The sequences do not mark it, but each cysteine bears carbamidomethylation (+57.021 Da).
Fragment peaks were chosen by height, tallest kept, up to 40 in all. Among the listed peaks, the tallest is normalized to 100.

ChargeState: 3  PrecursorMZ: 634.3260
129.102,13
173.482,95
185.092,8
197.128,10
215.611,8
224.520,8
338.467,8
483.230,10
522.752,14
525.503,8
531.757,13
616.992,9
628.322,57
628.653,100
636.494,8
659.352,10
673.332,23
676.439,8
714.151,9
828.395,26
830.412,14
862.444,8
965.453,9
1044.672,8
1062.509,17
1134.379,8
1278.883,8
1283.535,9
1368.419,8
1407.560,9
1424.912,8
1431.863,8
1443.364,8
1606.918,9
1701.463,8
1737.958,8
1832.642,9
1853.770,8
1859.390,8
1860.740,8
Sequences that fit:
1. QIDAKPSVPHGEGGQQPR | 0.90
Elemental formula: C80H129N27O27
Monoisotopic mass: 1899.9551 Da
Mass error: +0.6 ppm
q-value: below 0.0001
Neutral mass: 1899.956 Da
Peaks accounted for:
185.092,int. PS
197.128,int. VP
483.230,y9++
522.752,y10-H2O++
531.757,y10++
628.322,precursor-H2O+++
628.653,precursor-NH3+++
673.332,y13++
828.395,y8
830.412,y16++
965.453,y9
1062.509,y10

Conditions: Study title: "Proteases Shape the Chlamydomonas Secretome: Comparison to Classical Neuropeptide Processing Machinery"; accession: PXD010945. Sample species: Chlamydomonas reinhardtii. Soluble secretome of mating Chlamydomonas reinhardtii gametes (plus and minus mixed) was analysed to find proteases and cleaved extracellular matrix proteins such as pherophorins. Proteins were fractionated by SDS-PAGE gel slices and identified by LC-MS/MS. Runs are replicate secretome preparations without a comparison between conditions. Proteolysis was carried out with trypsin. Mass spectrometer: Orbitrap Fusion. Fragmentation method: HCD.